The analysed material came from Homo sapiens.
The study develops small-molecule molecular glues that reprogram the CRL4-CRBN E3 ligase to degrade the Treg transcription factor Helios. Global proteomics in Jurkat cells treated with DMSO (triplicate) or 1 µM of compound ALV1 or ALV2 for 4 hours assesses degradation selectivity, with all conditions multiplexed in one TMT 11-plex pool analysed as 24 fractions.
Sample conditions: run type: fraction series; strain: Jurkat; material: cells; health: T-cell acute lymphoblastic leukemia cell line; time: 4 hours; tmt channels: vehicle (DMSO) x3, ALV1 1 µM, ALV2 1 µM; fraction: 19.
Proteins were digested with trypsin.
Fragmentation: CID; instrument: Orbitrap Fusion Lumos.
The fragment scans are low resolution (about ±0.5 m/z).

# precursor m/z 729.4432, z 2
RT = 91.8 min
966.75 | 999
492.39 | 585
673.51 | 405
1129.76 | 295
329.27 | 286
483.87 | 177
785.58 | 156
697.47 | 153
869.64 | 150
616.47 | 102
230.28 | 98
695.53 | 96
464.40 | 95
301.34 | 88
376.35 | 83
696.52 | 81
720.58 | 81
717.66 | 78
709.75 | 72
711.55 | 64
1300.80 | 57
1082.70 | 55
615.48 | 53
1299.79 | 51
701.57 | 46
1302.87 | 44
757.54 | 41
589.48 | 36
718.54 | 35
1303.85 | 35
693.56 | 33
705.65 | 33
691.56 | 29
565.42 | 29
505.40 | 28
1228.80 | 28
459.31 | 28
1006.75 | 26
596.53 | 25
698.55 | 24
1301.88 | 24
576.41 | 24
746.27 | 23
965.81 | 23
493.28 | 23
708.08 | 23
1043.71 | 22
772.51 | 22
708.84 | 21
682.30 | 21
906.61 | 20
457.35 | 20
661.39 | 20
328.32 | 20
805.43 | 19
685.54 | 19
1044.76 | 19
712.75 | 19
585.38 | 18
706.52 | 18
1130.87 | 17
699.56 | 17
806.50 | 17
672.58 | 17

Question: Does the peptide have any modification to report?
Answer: Yes, namely a TMT 6/10/11-plex tag on the N-terminus and a TMT 6/10/11-plex tag on K9.

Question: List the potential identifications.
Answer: (+229.16)-VYPPVPAEK(+229.16) (prob. 0.99)

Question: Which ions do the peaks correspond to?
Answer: a1 (301.34); b1 (329.27); y1 (376.35); a2 (464.40); y7++ (483.87); b2 (492.39); b2 iso1 (493.28); y2 (505.40); y8++ (565.42); y3 (576.41); b3 (589.48); y4 (673.51); precursor-H2O++ (720.58); a5 (757.54); y5 (772.51); b5 (785.58); y6 (869.64); y7 (966.75); b8 (1082.70); y8 (1129.76); y8 iso1 (1130.87)

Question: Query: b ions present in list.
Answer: b1, b2, b3, b5 and b8.

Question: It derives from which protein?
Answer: DNA (cytosine-5)-methyltransferase 3A (DNMT3A, Q9Y6K1), residues 622 to 630.

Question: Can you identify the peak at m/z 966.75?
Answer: Identity of m/z 966.75: y7 - the last 7 residues (PPVPAEK), charge 1+.